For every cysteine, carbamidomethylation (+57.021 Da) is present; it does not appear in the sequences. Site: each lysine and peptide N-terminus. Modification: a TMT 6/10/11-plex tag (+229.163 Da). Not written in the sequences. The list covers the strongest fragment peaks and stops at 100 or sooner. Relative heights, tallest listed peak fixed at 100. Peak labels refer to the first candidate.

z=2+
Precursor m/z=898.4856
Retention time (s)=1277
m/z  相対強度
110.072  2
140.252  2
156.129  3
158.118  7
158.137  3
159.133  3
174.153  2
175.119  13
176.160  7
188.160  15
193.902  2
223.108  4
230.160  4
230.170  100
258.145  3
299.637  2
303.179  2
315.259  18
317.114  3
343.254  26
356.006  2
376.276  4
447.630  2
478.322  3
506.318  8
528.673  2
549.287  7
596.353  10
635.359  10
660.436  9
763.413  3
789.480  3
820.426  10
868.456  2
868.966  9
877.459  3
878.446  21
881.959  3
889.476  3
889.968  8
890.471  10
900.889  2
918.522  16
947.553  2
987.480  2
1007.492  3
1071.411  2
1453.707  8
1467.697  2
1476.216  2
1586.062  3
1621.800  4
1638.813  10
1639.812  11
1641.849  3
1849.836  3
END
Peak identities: 230.170 tag ion, 343.254 b(1), 878.446 b(5), 315.259 a(1), 918.522 y(5), 175.119 y(1), 890.471 p-NH3^2+ 13C, 635.359 b(3), 660.436 y(3), 506.318 b(2), 1453.707 y(9), 889.968 p-NH3^2+, 889.476 p-H2O^2+, 1007.492 b(6), 763.413 b(4), 789.480 y(4), 478.322 a(2), 303.179 y(2)
Peptide: IYEQDEEKQR 0.99
Formula: C72[13C]8H128N18[15N]2O26
Backbone bonds with an ion: 9 of 9
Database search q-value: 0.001
From protein: Glyoxalase domain-containing protein 4 (Glod4, Q9CPV4)
Position in protein: 163-172
Organism: Mus musculus
Residues the ladder does not order: none

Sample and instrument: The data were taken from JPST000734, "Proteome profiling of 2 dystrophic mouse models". Sample source (organism): Mus musculus. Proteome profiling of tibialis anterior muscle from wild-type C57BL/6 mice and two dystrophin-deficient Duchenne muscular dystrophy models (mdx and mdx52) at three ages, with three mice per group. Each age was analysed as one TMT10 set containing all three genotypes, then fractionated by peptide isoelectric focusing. The proteins had been digested by trypsin. The peptide ions were fragmented by HCD; the mass spectrometer was Q Exactive.